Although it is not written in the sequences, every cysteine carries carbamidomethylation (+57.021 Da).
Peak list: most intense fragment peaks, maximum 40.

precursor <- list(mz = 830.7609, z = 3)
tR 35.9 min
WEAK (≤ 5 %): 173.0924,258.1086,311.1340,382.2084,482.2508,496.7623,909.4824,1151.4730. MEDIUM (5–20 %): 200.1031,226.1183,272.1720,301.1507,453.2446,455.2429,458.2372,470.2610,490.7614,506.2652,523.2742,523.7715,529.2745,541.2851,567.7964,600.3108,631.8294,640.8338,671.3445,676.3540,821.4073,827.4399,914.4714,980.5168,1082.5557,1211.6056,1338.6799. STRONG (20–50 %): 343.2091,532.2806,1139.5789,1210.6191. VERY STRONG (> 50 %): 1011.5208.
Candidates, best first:
1) QEAKPAAAAAATAQAGAPSGVAAADAPR [0.99]
Calculated monoisotopic mass: 2489.2623 Da
Precursor error: -0.6 ppm
Taxon: Myxococcus xanthus
Observed mass: 2489.261 Da
Order not shown by the fragments: Q1-E2, A3-A10, G20-V21, P27-R28
Fragment ions:
- internal AT, 173.09
- internal AQ, 200.10
- internal GAP, 226.12
- b(2), 258.11
- y(2), 272.17
- a(3), 301.15
- b(3)-H2O, 311.13
- y(3), 343.21
- internal PAAAA, 382.21
- internal PAAAAA, 453.24
- b(10)(2+), 455.24
- y(4), 458.24
- b(11)-NH3(2+), 482.25
- b(11)(2+), 490.76
- y(11)(2+), 506.27
- y(5), 529.27
- b(12)-H2O(2+), 532.28
- b(12)(2+), 541.29
- b(13)-H2O(2+), 567.80
- y(6), 600.31
- b(14)-H2O(2+), 631.83
- b(14)(2+), 640.83
- y(7), 671.34
- b(15)(2+), 676.35
- b(9)-NH3, 821.41
- y(9), 827.44
- b(10), 909.48
- y(10), 914.47
- b(11), 980.52
- y(11), 1011.52
- y(12), 1082.56
- y(13), 1139.58
- y(14), 1210.62
- y(15), 1338.68

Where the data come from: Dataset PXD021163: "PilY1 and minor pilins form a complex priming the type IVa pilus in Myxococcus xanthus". This sample is of Myxococcus xanthus DK 1622 origin. The sample: strain: DK1622 derivative. Peptides were produced with trypsin as the protease. The measurements were made on Q Exactive.